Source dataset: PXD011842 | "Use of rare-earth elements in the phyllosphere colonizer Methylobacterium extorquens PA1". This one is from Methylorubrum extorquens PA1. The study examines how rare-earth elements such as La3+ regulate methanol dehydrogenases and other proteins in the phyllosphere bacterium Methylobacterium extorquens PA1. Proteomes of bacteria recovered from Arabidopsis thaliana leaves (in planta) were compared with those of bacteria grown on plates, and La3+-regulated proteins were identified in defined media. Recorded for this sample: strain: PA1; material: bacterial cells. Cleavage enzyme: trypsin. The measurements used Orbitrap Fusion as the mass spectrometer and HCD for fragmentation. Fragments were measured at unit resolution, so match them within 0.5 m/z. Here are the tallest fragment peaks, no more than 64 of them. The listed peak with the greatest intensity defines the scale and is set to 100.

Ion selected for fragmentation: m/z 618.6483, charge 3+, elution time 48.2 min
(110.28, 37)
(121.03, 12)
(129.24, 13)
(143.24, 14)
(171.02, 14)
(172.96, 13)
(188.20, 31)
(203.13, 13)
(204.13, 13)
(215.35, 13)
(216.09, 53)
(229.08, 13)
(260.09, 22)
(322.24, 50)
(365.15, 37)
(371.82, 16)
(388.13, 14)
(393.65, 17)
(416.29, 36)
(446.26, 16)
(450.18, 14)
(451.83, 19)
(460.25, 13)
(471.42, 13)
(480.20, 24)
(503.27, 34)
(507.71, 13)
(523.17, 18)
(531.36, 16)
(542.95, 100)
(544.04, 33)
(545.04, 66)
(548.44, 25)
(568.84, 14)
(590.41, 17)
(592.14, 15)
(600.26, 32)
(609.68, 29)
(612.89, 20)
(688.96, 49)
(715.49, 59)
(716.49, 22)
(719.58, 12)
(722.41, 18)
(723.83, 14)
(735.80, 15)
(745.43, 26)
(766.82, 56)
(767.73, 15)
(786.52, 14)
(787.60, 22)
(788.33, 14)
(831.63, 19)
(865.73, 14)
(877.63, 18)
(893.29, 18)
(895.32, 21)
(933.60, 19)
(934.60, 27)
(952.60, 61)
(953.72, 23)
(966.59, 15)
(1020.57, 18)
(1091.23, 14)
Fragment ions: 110.28 = H immonium | 129.24 = b2+ | 322.24 = y2+ | 365.15 = b4+ | 451.83 = b9++ | 471.42 = b10-H2O++ | 480.20 = b10++ | 531.36 = y4-NH3+ | 545.04 = b11++ | 548.44 = y4+ | 612.89 = precursor-H2O+++ | 688.96 = y12++ | 745.43 = y13++ | 766.82 = b15++ | 831.63 = b16-H2O++ | 895.32 = y7+ | 952.60 = y8+ | 953.72 = y8+ iso1
Best match: AGVHISTVHGEFAPEFR
Match confidence: 0.99
Chemical formula: C84H124N24O24 | Share of listed intensity explained: 37% | Bonds covered: 8 of 16 | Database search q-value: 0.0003 | Observed mass: 1852.923 Da